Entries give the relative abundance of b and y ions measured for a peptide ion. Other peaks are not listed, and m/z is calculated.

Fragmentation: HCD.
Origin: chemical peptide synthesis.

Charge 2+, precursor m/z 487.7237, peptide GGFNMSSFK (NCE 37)
-----
(115.050,16%) (b2)
(147.113,60%) (y1)
(262.119,46%) (b3)
(294.181,70%) (y2)
(357.168,1%) (y6++)
(376.162,3%) (b4)
(381.213,62%) (y3)
(468.245,100%) (y4)
(507.202,2%) (b5)
(599.286,62%) (y5)
(713.329,79%) (y6)
(860.397,6%) (y7)
-----

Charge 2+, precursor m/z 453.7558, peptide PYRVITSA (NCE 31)
-----
(177.087,100%) (y2)
(258.650,20%) (b4++)
(261.123,7%) (b2)
(278.135,14%) (y3)
(315.192,37%) (b5++)
(365.716,16%) (b6++)
(409.232,11%) (b7++)
(417.224,42%) (b3)
(516.293,69%) (b4)
(629.377,89%) (b5)
(646.388,25%) (y6)
(730.425,46%) (b6)
(809.452,71%) (y7)
(817.457,21%) (b7)
-----

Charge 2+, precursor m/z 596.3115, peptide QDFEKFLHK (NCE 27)
-----
(147.113,100%) (y1)
(244.093,64%) (b2)
(284.172,90%) (y2)
(336.713,7%) (y5++)
(391.161,27%) (b3)
(397.256,35%) (y3)
(401.235,5%) (y6++)
(474.769,91%) (y7++)
(520.204,23%) (b4)
(523.259,90%) (b8++)
(532.282,76%) (y8++)
(544.324,69%) (y4)
(648.299,5%) (b5)
(672.419,66%) (y5)
(795.367,14%) (b6)
(801.462,44%) (y6)
(908.451,34%) (b7)
(948.530,95%) (y7)
(1045.510,50%) (b8)
(1063.557,41%) (y8)
-----